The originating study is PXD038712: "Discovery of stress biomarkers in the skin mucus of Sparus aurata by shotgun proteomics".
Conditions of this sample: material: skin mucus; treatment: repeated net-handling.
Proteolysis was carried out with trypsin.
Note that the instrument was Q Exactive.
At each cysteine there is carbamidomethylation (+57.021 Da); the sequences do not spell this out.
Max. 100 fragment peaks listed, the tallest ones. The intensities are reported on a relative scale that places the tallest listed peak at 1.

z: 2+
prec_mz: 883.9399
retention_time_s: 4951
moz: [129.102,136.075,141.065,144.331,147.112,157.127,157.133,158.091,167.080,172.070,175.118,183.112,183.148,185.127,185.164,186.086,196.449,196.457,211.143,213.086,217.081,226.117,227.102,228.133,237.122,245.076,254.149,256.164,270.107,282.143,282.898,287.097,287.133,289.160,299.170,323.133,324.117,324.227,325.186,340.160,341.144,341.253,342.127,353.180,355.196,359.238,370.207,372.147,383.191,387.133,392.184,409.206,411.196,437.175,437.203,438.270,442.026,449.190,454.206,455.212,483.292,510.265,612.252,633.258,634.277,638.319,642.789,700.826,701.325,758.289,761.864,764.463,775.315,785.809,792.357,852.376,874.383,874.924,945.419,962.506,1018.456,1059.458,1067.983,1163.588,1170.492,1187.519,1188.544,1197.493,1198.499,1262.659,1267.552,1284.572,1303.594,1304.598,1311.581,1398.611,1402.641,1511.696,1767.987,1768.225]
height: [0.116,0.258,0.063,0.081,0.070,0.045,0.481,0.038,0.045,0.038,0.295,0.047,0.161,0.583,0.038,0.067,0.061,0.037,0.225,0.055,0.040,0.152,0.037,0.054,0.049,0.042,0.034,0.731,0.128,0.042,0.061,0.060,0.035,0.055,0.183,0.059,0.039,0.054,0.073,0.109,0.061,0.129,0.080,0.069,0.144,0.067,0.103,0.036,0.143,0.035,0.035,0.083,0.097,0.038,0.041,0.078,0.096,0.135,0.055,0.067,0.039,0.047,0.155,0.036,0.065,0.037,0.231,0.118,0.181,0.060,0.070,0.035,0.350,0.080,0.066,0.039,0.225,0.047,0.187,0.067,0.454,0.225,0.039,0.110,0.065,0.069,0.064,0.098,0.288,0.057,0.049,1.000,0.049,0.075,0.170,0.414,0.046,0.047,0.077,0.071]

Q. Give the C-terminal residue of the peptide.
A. Arginine, R.

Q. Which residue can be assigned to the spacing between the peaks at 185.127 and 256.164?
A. The gap amounts to 71.037; the matching residue is alanine (A) at residue mass 71.037.

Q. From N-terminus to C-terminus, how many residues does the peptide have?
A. Length: 15 residues.

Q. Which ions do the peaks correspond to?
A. 175.12 (y1+ +R), 289.16 (y2+ +N), 449.19 (y3+ +C), 612.25 (y4+ +Y), 775.32 (y5+ +Y), 874.38 (y6+ +V), 945.42 (y7+ +A), 1059.46 (y8+ +N), 1187.52 (y9+ +Q), 1284.57 (y10+ +P), 642.79 (y10++), 1398.61 (y11+ +N), 1511.70 (y12+ +I), 185.13 (b2+ +AI), 256.16 (b3+ +A), 483.29 (b5+ +IN), 158.09 (y1-NH3+), 758.29 (y5-NH3+), 1170.49 (y9-NH3+), 1267.55 (y10-NH3+), 634.28 (y10-NH3++), 157.13 (a2+), 874.92 (precursor-H2O++), 186.09 (NA internal), 226.12 (PQ internal), 228.13 (IN internal), 299.17 (AIN internal), 325.19 (INP internal), 340.16 (NPQ internal), 411.20 (PQNA internal), 510.27 (PQNAV internal), 136.08 (Imm-Y)

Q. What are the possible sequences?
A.
#1 AIAINPQNAVYYCNR - 99%
Probable second peptide in the scan: EDPIISEEEAAQYDR/2 at m/z 882.90, with 245.08 (b2+), 342.13 (b3+), 455.21 (b4+), 852.38 (y7+), 1197.49 (y10+)